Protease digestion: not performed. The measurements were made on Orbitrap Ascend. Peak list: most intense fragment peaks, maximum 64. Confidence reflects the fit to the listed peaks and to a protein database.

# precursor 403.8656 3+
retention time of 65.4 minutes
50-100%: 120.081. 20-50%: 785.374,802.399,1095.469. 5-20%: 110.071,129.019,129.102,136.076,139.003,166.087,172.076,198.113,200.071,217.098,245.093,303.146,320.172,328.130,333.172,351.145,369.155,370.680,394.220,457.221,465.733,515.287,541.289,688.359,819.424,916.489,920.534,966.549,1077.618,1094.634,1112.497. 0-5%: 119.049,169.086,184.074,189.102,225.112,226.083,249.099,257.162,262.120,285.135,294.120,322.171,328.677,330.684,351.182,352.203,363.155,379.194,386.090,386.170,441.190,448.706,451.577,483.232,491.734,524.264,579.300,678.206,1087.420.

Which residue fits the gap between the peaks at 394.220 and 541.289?
The observed gap, 147.069, agrees with the residue mass of phenylalanine (F), 147.068.

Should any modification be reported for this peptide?
Negative.

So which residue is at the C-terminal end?
Residue: phenylalanine (F).

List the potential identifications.
KQHFFNQNF, 0.99

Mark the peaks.
110.071 [immonium H], 120.081 [b2-H2O 2+], 166.087 [y1], 189.102 [b3-NH3 2+], 257.162 [b2], 262.120 [y2-H2O], 285.135 [internal HF], 394.220 [b3], 457.221 [b7-NH3 2+], 465.733 [b7 2+], 524.264 [b4-NH3], 541.289 [b4], 688.359 [b5], 785.374 [b6-NH3], 802.399 [b6]

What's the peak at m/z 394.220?
The peak at m/z 394.220 comes from b3, that is, the first 3 residues (KQH), charge 1+.

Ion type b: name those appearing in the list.
b2, b3, b4, b5, b6 and b7.

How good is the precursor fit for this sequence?
Using the theoretical m/z of 403.8648, one obtains an error of +1.9 ppm.

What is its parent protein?
NTF2-related export protein 2 (NXT2, Q9NPJ8), residues 106 to 114.